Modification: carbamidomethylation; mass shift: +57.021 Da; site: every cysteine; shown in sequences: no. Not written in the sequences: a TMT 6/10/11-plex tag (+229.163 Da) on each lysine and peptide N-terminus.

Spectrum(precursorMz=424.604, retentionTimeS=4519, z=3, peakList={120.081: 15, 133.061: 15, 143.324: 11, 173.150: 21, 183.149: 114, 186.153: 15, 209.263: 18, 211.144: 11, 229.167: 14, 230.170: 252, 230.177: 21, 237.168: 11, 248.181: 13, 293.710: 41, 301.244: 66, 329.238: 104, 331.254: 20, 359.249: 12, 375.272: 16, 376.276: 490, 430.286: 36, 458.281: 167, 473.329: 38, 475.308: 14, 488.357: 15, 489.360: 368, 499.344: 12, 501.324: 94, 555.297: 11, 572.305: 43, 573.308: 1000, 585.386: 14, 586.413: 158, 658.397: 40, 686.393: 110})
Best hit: VEDLPLK
Match probability: 90%
Modifications: only the fixed ones
Molecular formula: C53[13C]8H104N10[15N]2O16
Residues the ladder does not order: none
Assignments:
- 183.149: internal-LP-CO
- 211.144: internal-LP
- 230.170: tag ion
- 293.710: y3²⁺
- 301.244: a1
- 329.238: b1
- 359.249: y1-NH3
- 376.276: y1
- 430.286: a2
- 458.281: b2
- 489.360: y2
- 555.297: b3-H2O
- 573.308: b3
- 586.413: y3
- 658.397: a4
- 686.393: b4

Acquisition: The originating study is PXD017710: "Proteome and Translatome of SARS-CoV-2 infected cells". The sample was obtained from Homo sapiens. Conditions of this sample: run type: fraction series; material: cells; fraction: 4. The enzyme used for digestion was trypsin. MS2 spectra: HCD, acquired on Q Exactive HF.